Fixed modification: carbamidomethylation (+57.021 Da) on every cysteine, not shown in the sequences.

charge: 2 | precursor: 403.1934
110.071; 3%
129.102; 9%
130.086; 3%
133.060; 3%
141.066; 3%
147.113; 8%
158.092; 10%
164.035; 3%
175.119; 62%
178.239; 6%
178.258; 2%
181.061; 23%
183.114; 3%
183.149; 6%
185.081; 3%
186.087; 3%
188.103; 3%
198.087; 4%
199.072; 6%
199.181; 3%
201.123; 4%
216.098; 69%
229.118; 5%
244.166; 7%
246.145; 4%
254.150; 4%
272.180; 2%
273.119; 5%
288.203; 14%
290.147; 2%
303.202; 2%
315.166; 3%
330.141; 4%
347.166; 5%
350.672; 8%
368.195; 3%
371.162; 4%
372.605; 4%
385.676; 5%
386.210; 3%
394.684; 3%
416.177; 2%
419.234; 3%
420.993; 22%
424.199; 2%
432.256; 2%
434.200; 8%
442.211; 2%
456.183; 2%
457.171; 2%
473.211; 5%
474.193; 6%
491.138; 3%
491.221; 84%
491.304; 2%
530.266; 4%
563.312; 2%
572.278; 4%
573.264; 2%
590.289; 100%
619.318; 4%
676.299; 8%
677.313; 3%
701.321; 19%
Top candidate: SQVGSGDR [99%]
Theoretical neutral mass: 804.3726 Da
Precursor error: -0.4 ppm
Explained intensity: 67%
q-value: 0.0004
Precursor neutral mass: 804.372 Da
Peak assignments:
mz,ion
590.289,y6
491.221,y5
216.098,b2
175.119,y1
701.321,y7-NH3
158.092,y1-NH3
434.200,y4
350.672,y7-H2O(2+)
474.193,y5-NH3
199.072,b2-NH3
347.166,y3
273.119,y2-NH3
473.211,y5-H2O
572.278,y6-H2O
198.087,b2-H2O
330.141,y3-NH3
188.103,a2
394.684,p-NH3(2+)
315.166,b3
573.264,y6-NH3
290.147,y2

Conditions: The sample analysed here came from Moorella thermoacetica ATCC 39073. Sample details: strain: ATCC 39073. Proteins were subjected to digestion with trypsin. The instrument in this experiment was Orbitrap Fusion Lumos; ions were fragmented by HCD.